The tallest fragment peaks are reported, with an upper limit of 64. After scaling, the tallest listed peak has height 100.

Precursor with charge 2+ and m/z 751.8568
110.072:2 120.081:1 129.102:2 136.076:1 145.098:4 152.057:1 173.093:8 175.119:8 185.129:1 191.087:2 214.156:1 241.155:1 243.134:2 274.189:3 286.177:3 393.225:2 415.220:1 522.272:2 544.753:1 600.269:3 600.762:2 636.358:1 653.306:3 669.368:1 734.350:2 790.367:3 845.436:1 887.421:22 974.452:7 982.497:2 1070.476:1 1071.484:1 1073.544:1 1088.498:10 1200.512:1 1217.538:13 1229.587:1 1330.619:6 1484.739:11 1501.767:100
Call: TAIENSPHMEAFR
Match probability: 99%
Also possible: none close
Calculated monoisotopic mass: 1501.6984 Da
Error: +0.5 ppm
Matched intensity: 45%
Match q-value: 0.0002
Protein: Chaperone protein HtpG (htpG, A0ABY3Z9B6)
Position in protein: 452-464
Order not fixed by the main ion series: T1-A2, A11-F12
Marked peaks: 175.119 [y1 +R] | 393.225 [y3 +AF] | 522.272 [y4 +E] | 653.306 [y5 +M] | 790.367 [y6 +H] | 887.421 [y7 +P] | 974.452 [y8 +S] | 1088.498 [y9 +N] | 544.753 [y9(2+)] | 1217.538 [y10 +E] | 1330.619 [y11 +I] | 173.093 [b2 +TA] | 286.177 [b3 +I] | 415.220 [b4 +E] | 1070.476 [y9-18] | 1200.512 [y10-17] | 600.269 [y10-18(2+)] | 600.762 [y10-17(2+)] | 145.098 [a2] | 185.129 [int(AI)] | 243.134 [int(IE)] | 110.072 [H immonium] | 120.081 [F immonium] | 1071.484 [y9-18 isotope]

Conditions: Taxon: Streptomyces rimosus subsp. rimosus. The sample: material: cells. The proteins were cleaved with trypsin. Acquisition instrument: Q Exactive HF. The peak lists were processed by MaxQuant, which moves fragments of known charge to their 1+ m/z.